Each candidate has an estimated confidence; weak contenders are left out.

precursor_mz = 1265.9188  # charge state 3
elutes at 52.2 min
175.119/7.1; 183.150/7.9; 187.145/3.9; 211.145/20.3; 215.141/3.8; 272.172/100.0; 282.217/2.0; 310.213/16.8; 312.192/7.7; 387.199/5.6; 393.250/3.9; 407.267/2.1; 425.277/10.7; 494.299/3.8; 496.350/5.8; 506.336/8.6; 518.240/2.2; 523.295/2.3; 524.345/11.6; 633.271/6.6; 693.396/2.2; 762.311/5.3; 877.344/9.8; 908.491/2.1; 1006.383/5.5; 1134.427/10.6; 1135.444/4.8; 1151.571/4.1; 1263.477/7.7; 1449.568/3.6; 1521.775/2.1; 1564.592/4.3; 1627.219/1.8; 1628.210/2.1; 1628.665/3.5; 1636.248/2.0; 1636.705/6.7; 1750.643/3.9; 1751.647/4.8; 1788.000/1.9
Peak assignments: 175.12: y(1) | 272.17: y(2) | 387.20: y(3) | 518.24: y(4) | 633.27: y(5) | 762.31: y(6) | 877.34: y(7) | 1006.38: y(8) | 1134.43: y(9) | 1263.48: y(10) | 1449.57: y(11) | 1564.59: y(12) | 1750.64: y(14) | 215.14: b(2) | 312.19: b(3) | 425.28: b(4) | 524.35: b(5) | 1788.00: b(17) | 1627.22: y(28)-H2O^2+ | 407.27: b(4)-H2O | 506.34: b(5)-H2O | 187.15: a(2) | 496.35: a(5) | 183.15: int. LP-CO | 211.15: int. LP | 310.21: int. PLV | 494.30: int. PLVPS | 1751.65: y(14) 13C
First choice: TLPLVPSPLQGLTNQDLQEGEDWEQEDEDMDPR isolated at M+1
Reliability: 85%
Mods: none; Chemical formula: C161H248N42O62S; Protein: RNA polymerase II elongation factor ELL3 (ELL3, Q9HB65); Protein positions: 233-265; Order not fixed by the main ion series: T1-L2, P6-L17, Q18-E19, G20-E21

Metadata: Sample origin: Homo sapiens. For digestion, trypsin was used. Fragmentation was done with HCD.